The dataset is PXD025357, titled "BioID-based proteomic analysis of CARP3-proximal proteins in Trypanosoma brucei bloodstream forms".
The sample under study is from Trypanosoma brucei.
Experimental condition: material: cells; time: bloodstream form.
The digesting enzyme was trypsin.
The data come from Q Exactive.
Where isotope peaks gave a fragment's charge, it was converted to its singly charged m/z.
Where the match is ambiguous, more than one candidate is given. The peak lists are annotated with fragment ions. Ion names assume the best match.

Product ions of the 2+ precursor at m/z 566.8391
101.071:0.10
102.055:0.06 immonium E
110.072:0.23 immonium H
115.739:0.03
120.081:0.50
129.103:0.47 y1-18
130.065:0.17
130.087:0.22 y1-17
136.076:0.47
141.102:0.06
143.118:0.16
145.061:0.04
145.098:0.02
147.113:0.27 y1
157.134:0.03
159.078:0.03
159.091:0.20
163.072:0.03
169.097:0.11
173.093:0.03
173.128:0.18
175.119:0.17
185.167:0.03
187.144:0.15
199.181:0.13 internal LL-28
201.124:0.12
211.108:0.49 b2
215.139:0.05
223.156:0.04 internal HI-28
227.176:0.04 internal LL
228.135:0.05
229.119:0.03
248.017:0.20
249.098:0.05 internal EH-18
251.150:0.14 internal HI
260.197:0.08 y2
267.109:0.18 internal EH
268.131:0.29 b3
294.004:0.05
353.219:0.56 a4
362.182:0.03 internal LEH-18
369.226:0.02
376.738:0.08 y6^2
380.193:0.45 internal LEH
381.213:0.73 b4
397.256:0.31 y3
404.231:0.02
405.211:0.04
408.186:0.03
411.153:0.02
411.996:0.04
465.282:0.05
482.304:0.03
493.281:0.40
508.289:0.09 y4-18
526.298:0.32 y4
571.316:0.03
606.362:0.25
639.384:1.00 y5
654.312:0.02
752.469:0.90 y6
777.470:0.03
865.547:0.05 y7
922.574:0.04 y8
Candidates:
- LN[-17.0265]GLLLEHIK, 0.75